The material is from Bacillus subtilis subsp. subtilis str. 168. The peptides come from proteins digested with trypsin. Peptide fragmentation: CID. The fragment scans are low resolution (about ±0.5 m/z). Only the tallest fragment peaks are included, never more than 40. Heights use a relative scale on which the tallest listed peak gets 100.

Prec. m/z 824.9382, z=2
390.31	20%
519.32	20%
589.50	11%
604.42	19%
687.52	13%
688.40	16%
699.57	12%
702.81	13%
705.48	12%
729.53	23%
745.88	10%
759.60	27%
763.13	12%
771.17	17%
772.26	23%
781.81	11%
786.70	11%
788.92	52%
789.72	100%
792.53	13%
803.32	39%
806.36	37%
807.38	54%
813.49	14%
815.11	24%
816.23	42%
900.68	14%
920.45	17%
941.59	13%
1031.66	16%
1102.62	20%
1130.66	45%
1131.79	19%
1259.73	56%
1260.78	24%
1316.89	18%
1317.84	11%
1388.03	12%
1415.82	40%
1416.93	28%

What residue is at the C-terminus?
Lysine (K).

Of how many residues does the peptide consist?
It has 16 residues.

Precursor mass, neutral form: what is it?
It comes to 1647.862 Da, via (m/z − 1.00728) × 2.

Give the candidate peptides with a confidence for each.
GTTRSLLGNMVEGVSK
How sure: 99%
Also possible: n/a

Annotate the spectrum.
390.31  y4
519.32  y5
729.53  b7
816.23  precursor-18(2+)
900.68  b9
920.45  y9
1031.66  b10
1130.66  b11
1131.79  b11 13C
1259.73  b12
1260.78  b12 13C
1316.89  b13
1317.84  b13 13C
1415.82  b14
1416.93  b14 13C

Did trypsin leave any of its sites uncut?
The number of missed sites is 1: after R4.

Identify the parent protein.
Large ribosomal subunit protein uL6 (rplF, P46898), residues 67 to 82.